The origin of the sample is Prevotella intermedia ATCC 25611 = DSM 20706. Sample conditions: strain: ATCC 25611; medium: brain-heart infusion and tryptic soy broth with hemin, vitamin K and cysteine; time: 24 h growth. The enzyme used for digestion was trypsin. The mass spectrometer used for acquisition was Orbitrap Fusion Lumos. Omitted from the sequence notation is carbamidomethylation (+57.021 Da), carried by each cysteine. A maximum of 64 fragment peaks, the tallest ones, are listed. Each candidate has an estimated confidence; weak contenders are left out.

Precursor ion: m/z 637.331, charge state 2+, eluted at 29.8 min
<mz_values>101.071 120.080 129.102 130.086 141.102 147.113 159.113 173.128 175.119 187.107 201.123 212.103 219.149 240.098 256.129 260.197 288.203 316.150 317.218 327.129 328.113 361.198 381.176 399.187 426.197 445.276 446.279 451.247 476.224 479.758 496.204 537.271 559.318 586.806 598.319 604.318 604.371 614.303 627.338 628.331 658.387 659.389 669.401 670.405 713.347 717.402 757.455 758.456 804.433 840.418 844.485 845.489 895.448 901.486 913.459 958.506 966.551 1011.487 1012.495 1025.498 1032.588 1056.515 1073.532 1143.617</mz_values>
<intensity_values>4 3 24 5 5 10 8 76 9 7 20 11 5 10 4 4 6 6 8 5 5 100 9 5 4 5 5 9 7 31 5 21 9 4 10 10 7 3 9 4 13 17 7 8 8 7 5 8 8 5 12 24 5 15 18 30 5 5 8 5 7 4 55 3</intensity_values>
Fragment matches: y2 at 361.198; a2 at 173.128; y9 at 1073.532; y8^2 at 479.758; y8 at 958.506; y9^2 at 537.271; b2 at 201.123; b9 at 913.459; y7 at 901.486; y4 at 604.318; y1 at 175.119; y7^2 at 451.247; y6 at 804.433; y5 at 717.402; y3 at 476.224; b3 at 316.150; b9-H2O at 895.448; y9-NH3 at 1056.515; y10^2 at 586.806
Rank 1: TVDGPSLKDWR [99%]
Mods: none
Bonds covered: 10 of 10
Observed mass: 1272.647 Da